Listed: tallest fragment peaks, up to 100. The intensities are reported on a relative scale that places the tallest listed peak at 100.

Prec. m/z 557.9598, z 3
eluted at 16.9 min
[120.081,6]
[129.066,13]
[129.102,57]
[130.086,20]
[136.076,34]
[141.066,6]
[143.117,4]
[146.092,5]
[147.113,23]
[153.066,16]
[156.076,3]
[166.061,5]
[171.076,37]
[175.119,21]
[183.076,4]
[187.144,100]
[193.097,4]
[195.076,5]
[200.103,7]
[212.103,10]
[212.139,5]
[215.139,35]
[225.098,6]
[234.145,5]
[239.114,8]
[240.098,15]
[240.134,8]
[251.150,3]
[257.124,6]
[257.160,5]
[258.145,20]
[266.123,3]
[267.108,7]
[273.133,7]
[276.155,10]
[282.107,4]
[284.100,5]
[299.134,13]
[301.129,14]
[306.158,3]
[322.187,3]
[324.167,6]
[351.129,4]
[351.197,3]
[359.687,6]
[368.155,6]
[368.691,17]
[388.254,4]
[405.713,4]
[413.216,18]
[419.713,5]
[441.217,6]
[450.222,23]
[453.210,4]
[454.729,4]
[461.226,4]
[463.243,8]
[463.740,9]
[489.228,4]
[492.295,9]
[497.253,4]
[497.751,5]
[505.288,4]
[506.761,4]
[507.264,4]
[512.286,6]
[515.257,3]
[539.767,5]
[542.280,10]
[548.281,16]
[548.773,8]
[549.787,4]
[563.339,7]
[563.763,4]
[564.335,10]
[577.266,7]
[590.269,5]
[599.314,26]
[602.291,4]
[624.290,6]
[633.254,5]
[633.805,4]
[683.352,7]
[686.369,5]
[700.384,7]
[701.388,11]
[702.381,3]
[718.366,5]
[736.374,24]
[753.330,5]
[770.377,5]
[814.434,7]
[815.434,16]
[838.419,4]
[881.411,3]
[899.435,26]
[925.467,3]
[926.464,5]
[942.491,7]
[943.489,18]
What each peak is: y1+ = 147.113 | y3+ = 388.254 | b2+ = 257.124 | y1-H2O+ = 129.102 | y1-NH3+ = 130.086 | y2-H2O+ = 257.160 | y2-NH3+ = 258.145 | b2-H2O+ = 239.114 | b2-NH3+ = 240.098 | b3-NH3+ = 368.155 | b9-H2O++ = 577.266 | b10-H2O++ = 633.805
Top candidate: QQQQQQHQHLLQK
Estimated probability: 0.90
Not ruled out: none close
Modified residues: none; Calculated mass: 1670.8601 Da; Precursor mass error: -1.5 ppm; Backbone bonds with an ion: 3 of 12; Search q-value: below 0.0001; From protein: Tumor protein 63 (TP63, Q9H3D4); Taxon: Homo sapiens; Neutral mass: 1670.858 Da
Likely interfering peptide: TLYHSVHEK (2+, m/z 557.29): b2+ = 215.139 | y2+ = 276.155 | y3+ = 413.216 | y4+ = 512.286 | b4+ = 515.257 | y5+ = 599.314 | b5+ = 602.291 | y6+ = 736.374 | b7+ = 838.419 | y7+ = 899.435

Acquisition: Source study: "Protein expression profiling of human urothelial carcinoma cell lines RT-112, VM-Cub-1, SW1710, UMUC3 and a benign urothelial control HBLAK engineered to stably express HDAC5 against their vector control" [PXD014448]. The material is from Homo sapiens. Cells lysed in urea/thiourea/CHAPS buffer, proteins stacked in acrylamide gel, in-gel trypsin digestion; label-free LC-MS on Ultimate 3000 RSLC with 2 h gradient and Q Exactive Plus, data-dependent top10; MaxQuant LFQ. The sample: strain: HBLAK; material: cultured cells; genotype: empty vector control; health: benign urothelial; medium: CnT-Prime epithelial culture medium. The protease here was trypsin. Fragmented by HCD.